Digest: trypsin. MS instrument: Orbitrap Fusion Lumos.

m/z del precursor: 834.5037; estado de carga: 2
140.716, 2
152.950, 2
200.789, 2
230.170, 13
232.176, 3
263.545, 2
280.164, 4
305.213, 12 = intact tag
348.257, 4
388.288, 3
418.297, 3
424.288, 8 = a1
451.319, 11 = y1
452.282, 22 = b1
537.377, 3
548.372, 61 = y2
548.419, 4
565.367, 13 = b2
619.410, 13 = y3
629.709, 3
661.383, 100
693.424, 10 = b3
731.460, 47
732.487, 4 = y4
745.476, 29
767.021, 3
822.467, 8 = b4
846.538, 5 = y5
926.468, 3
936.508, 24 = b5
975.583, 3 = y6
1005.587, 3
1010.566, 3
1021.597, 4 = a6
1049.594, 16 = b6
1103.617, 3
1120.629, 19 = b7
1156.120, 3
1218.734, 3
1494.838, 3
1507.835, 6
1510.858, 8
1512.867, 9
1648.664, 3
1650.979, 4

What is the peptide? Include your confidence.
1. [+304.2071]-FLQENLAPK[+304.2071] (confidence 99%)

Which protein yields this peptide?
Isovaleryl-CoA dehydrogenase, mitochondrial (Ivd, Q9JHI5), residues 57 to 65.